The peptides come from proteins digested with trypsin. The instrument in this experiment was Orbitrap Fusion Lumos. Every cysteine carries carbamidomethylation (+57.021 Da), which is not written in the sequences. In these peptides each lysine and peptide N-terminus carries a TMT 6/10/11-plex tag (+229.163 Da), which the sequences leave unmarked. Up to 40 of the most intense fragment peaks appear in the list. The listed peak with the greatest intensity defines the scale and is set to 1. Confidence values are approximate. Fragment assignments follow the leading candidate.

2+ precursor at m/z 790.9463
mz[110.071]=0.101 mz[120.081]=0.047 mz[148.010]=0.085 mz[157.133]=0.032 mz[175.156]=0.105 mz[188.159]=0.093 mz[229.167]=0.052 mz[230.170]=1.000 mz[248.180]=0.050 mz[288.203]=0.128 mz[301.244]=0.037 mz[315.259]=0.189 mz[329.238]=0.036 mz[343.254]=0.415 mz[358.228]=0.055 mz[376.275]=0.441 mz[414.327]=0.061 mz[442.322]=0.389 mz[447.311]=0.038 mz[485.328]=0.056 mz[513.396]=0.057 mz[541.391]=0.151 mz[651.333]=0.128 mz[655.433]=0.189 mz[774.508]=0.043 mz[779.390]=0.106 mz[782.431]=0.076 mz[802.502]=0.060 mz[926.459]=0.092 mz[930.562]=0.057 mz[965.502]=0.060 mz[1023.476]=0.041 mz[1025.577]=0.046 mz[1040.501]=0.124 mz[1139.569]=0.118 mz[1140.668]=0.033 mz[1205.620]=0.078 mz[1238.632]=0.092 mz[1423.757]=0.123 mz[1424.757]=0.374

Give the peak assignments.
376.275 y_1 +K
651.333 y_3 +CD
779.390 y_4 +Q
926.459 y_5 +F
1040.501 y_6 +N
1139.569 y_7 +V
1238.632 y_8 +V
343.254 b_1 +L
442.322 b_2 +V
541.391 b_3 +V
655.433 b_4 +N
802.502 b_5 +F
930.562 b_6 +Q
1205.620 b_8 +CD
1023.476 y_6-17
315.259 a_1
414.327 a_2
513.396 a_3
774.508 a_5
782.431 p-17(2+)
120.081 imm. F
230.170 intact tag

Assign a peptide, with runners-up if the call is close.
{"LVVNFQCDK": "99%"}

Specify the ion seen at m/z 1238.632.
m/z 1238.632 is assigned as y_8, that is, the last 8 residues (VVNFQCDK), charge 1+.